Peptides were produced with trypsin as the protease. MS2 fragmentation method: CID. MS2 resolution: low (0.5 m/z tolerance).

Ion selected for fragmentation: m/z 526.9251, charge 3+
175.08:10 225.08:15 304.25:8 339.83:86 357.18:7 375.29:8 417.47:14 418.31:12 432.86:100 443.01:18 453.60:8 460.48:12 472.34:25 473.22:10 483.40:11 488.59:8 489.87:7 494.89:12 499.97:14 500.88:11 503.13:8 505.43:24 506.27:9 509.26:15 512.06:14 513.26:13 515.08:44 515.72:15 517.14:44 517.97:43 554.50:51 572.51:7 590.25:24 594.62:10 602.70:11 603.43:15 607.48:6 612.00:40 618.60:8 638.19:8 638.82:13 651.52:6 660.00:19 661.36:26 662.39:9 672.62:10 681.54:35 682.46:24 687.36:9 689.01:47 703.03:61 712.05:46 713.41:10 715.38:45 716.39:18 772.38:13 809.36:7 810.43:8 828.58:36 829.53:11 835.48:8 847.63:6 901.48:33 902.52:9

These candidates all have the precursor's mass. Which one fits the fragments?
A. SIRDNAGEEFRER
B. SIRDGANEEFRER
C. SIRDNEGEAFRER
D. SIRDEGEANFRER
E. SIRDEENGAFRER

SIRDNEGEAFRER, candidate C. b and y ions with a match: 11 for A, 12 for B, 15 for C, 11 for D and 13 for E.

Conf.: 99%
Fragment assignments: 175.08 (y1), 304.25 (y2), 339.83 (y5++), 357.18 (b3), 432.86 (y7++), 460.48 (y3 or y11+++), 472.34 (b4), 473.22 (b4 13C), 554.50 (y9++), 607.48 (y4), 612.00 (y10++), 638.19 (b11++), 661.36 (y5-NH3), 662.39 (y5-NH3 13C), 703.03 (b12++), 715.38 (b6), 716.39 (b6 13C), 772.38 (b7), 901.48 (b8), 902.52 (b8 13C)